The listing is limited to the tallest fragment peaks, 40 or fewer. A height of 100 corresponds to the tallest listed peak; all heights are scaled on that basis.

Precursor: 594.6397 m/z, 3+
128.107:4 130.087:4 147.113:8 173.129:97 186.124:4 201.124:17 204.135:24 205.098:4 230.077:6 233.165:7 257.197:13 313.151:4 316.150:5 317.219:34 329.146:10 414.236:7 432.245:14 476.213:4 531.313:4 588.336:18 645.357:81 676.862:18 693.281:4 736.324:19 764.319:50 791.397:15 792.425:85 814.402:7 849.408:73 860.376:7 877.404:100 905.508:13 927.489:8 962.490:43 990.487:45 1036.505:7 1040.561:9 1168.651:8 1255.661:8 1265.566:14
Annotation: none made
Interpretation: none found
Measured neutral mass: 1780.897 Da

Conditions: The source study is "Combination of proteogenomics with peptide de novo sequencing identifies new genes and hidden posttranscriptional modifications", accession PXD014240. The sample was sourced from Sordaria macrospora. The sample: strain: R19027 (wild type); genotype: wild type; genome: PRJNA391581; material: mycelium; time: 7 days; medium: BMM liquid medium; method: trypsin digestion, pH 8. Digestion was done with trypsin.